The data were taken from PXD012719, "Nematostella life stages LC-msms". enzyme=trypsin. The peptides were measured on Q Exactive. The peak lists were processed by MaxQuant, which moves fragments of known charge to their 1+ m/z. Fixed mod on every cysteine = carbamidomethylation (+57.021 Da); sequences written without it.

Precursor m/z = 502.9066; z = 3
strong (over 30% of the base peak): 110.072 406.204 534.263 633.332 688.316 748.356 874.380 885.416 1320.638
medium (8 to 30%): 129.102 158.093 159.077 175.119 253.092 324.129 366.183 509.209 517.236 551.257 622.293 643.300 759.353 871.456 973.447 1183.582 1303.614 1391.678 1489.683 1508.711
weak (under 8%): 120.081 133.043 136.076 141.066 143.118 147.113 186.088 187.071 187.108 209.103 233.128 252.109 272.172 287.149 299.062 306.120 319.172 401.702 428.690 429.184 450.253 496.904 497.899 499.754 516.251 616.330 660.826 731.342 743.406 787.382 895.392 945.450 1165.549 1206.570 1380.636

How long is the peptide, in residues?
Its length is 14 residues.

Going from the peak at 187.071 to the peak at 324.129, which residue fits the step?
gap=137.058; residue=histidine (H); residue mass=137.059

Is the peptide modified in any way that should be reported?
No, there is none to report.

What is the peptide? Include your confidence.
- DAHNALHDVQSSGR (confidence 0.99)

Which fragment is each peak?
y(1) +R at 175.12 | y(3) +SG at 319.17 | y(4) +S at 406.20 | y(5) +Q at 534.26 | y(6) +V at 633.33 | y(7) +D at 748.36 | y(8) +H at 885.42 | y(9)++ +L at 499.75 | y(11) +NA at 1183.58 | y(12) +H at 1320.64 | y(12)++ at 660.83 | y(13) +A at 1391.68 | b(2) +DA at 187.07 | b(3) +H at 324.13 | b(5) +NA at 509.21 | b(6) +L at 622.29 | b(7) +H at 759.35 | b(8) +D at 874.38 | b(9) +V at 973.45 | b(10)++ +Q at 551.26 | y(1)-NH3 at 158.09 | y(5)-H2O at 516.25 | y(5)-NH3 at 517.24 | y(12)-NH3 at 1303.61 | b(3)-H2O at 306.12 | b(8)-H2O++ at 428.69 | b(8)-NH3++ at 429.18 | a(2) at 159.08 | a(9) at 945.45 | p-H2O+++ at 496.90 | internal NA at 186.09 | internal AH at 209.10 | internal HN at 252.11 | internal HD at 253.09 | immonium H at 110.07

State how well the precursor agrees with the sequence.
Computed m/z 502.9063, giving +0.6 ppm error.

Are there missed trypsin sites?
The peptide contains none.

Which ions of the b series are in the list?
b2, b3, b5, b6, b7, b8, b9 and b10.

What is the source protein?
PCI domain-containing protein (NEMVEDRAFT_v1g20376, A7S347), residues 575 to 588.